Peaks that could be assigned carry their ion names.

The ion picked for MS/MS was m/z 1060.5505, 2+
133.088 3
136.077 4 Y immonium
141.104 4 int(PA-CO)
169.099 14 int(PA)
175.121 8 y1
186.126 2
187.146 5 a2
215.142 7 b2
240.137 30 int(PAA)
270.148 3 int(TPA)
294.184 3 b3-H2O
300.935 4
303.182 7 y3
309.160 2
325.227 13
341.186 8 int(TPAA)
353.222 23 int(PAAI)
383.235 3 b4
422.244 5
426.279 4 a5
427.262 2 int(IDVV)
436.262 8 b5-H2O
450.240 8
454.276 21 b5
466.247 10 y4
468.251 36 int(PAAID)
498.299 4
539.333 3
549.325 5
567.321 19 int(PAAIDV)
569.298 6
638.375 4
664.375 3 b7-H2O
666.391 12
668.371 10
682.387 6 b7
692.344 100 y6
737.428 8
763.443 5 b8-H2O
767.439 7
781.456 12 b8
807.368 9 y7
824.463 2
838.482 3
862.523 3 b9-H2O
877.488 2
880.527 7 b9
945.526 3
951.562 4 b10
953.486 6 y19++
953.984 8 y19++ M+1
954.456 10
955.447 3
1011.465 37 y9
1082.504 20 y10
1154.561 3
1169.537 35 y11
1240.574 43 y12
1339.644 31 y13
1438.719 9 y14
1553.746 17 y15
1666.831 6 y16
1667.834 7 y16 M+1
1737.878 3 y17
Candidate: ITPAAIDVVASAGFDPEYGAR [99%]
PTMs: none
Molecular formula: C95H146N24O31
Intensity explained: 82%
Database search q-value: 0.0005
Neutral mass: 2119.086 Da

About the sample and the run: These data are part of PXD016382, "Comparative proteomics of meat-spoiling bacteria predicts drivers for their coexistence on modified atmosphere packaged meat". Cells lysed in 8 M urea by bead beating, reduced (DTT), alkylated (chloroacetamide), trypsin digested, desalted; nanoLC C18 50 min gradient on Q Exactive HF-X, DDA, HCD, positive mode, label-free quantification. Sample details: material: bacterial cells; medium: meat simulation medium; time: exponential growth phase. Proteins were proteolysed with trypsin. Fragment spectra were generated by HCD and measured on Q Exactive HF-X.